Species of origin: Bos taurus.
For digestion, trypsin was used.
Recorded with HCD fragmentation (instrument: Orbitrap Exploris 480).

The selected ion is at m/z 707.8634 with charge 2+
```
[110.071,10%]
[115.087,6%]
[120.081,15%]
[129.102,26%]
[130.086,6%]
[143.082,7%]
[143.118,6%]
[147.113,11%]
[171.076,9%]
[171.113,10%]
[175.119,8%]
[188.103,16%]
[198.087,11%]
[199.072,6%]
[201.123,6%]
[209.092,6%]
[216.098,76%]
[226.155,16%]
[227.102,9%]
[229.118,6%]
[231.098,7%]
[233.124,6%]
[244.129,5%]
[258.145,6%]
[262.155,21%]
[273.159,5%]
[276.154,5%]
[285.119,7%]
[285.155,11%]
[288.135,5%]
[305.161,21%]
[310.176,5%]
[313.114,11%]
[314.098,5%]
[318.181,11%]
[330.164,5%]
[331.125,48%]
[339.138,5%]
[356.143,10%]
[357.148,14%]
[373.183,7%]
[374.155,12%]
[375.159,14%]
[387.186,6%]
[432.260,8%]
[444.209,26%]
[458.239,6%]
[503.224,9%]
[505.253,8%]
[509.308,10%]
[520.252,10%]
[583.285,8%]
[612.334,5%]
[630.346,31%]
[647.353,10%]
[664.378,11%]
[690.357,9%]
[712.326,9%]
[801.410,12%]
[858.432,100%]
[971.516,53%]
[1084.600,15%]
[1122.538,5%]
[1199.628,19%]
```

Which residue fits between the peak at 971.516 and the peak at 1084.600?
The observed gap, 113.084, agrees with the residue mass of leucine or isoleucine (L/I), 113.084.

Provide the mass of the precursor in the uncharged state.
A neutral mass of 1413.712 Da follows from (m/z − 1.00728) × 2.

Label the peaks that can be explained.
147.113: y1 +K, 276.154: y2 +E, 630.346: y5 +PKE, 801.410: y7 +GN, 858.432: y8 +G, 971.516: y9 +I, 1084.600: y10 +L, 1199.628: y11 +D, 216.098: b2 +NT, 331.125: b3 +D, 444.209: b4 +L, 129.102: y1-H2O, 130.086: y1-NH3, 258.145: y2-H2O, 387.186: y3-H2O, 612.334: y5-H2O, 198.087: b2-H2O, 199.072: b2-NH3, 313.114: b3-H2O, 314.098: b3-NH3, 1122.538: b11-NH3, 188.103: a2, 143.118: int(IG-CO), 171.113: int(IG), 201.123: int(DL-CO), 226.155: int(PK), 229.118: int(DL), 330.164: int(TDL)

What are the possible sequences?
NTDLIGGNPKEEK - almost certain, 99%

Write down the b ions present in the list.
b2, b3 and b4.

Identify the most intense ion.
Ion y8 is the peak at m/z 858.432: the last 8 residues (GGNPKEEK), charge 1+.